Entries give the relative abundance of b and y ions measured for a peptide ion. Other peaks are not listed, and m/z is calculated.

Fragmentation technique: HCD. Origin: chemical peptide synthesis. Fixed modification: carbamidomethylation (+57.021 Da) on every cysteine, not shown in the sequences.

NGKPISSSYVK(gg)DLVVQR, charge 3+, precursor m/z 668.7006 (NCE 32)
-----
175.119  22 y1+
300.167  8 b3+
303.178  18 y2+
402.246  37 y3+
486.285  15 y7++
501.314  37 y4+
510.303  8 b5+
535.819  10 y8++
597.336  8 b6+
614.398  49 y5+
729.425  100 y6+
747.899  7 y12++
771.400  19 b8+
852.968  21 y14++
934.463  29 b9+
971.563  74 y7+
1033.531  14 b10+
1070.632  24 y8+
1233.695  10 y9+
1320.727  7 y10+
1494.791  12 y12+
-----

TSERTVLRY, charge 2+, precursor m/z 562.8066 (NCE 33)
-----
182.081  30 y1+
189.087  23 b2+
338.182  13 y2+
404.245  65 y6++
451.266  22 y3+
468.767  10 y7++
472.270  100 b8++
474.231  15 b4+
512.283  8 y8++
550.335  20 y4+
575.278  8 b5+
651.382  51 y5+
674.347  36 b6+
787.431  48 b7+
-----

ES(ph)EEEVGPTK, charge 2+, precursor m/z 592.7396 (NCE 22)
-----
147.113  5 y1+
248.160  2 y2+
297.048  2 b2+
345.213  11 y3+
402.235  100 y4+
501.303  24 y5+
555.133  2 b4+
630.346  17 y6+
684.176  2 b5+
759.388  9 y7+
783.244  3 b6+
840.266  1 b7+
888.431  4 y8+
1055.429  1 y9+
-----

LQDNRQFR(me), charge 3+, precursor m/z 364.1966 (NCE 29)
-----
189.135  16 y1+
242.150  2 b2+
310.685  1 y4++
336.203  4 y2+
367.706  100 y5++
425.220  46 y6++
464.262  6 y3+
489.249  52 y7++
-----

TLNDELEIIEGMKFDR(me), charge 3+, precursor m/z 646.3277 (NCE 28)
-----
189.135  5 y1+
215.139  19 b2+
451.230  2 y3+
505.260  2 y8++
561.802  7 y9++
579.325  2 y4+
626.324  14 y10++
682.866  21 y11++
710.365  2 y5+
747.387  14 y12++
767.387  11 y6+
804.901  21 y13++
861.922  100 y14++
896.429  16 y7+
918.464  2 y15++
1009.514  16 y8+
1122.598  10 y9+
1251.640  8 y10+
1364.724  2 y11+
-----

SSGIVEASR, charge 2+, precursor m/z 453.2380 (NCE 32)
-----
175.071  12 b2+
175.119  6 y1+
232.093  16 b3+
262.151  4 y2+
281.153  3 y5++
333.188  20 y3+
345.177  6 b4+
462.231  39 y4+
561.299  100 y5+
674.383  10 y6+
731.405  45 y7+
818.437  3 y8+
-----

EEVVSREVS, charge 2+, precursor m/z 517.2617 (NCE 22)
-----
106.050  20 y1+
205.118  6 y2+
259.092  36 b2+
334.161  1 y3+
338.685  11 y6++
358.161  21 b3+
388.219  13 y7++
415.206  9 b7++
452.740  1 y8++
457.229  4 b4+
464.740  25 b8++
490.262  11 y4+
577.294  100 y5+
676.362  72 y6+
700.362  2 b6+
775.431  48 y7+
829.405  17 b7+
904.473  2 y8+
928.473  7 b8+
-----

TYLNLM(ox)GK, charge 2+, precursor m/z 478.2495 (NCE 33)
-----
147.113  16 y1+
204.134  15 y2+
265.118  47 b2+
351.170  38 y3+
378.202  2 b3+
464.254  28 y4+
492.245  1 b4+
578.297  57 y5+
691.381  100 y6+
854.444  8 y7+
-----

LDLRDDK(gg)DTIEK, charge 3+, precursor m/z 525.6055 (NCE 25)
-----
147.113  6 y1+
229.118  13 b2+
276.155  5 y2+
389.239  3 y3+
424.230  3 y6++
481.743  3 y7++
485.751  6 b7++
490.287  7 y4+
498.303  1 b4+
539.257  1 y8++
543.265  3 b8++
593.789  3 b9++
605.314  10 y5+
613.330  5 b5+
617.307  8 y9++
673.849  67 y10++
714.852  4 b11++
728.357  4 b6+
731.363  100 y11++
-----

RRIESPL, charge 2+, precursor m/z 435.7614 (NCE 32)
-----
229.155  100 y2+
278.172  51 b4++
313.210  5 b2+
316.187  12 y3+
321.688  29 b5++
370.214  8 b6++
426.294  2 b3+
555.336  8 b4+
714.414  3 y6+
-----